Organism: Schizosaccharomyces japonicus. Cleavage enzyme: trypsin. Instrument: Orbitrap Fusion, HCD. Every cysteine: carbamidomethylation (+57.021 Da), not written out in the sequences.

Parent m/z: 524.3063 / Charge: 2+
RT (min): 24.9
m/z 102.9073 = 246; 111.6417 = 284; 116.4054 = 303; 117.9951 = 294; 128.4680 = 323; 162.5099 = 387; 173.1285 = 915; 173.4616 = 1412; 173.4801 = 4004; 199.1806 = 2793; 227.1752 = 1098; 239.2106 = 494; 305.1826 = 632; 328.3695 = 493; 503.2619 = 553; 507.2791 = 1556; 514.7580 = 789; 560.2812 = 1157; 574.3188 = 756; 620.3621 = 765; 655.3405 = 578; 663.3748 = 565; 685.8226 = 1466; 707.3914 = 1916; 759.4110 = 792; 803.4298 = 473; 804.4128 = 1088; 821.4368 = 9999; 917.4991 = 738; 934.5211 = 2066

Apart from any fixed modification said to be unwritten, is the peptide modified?
No, none.

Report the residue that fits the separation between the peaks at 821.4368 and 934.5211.
The gap comes to 113.0843. The residue that fits is leucine or isoleucine (L/I), residue mass 113.0841.

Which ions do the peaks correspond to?
y8 = 821.44, a2 = 199.18, y9 = 934.52, y7 = 707.39, y5 = 507.28, b2 = 227.18, y8-NH3 = 804.41, y6 = 620.36, y9-NH3 = 917.50, y3 = 305.18, y8-H2O = 803.43

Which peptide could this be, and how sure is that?
* ILNSITTTGK [99%]

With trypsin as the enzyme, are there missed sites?
No.

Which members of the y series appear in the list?
y3, y5, y6, y7, y8 and y9.

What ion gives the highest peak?
m/z 821.4368 is due to y8, that is, the last 8 residues (NSITTTGK), charge 1+.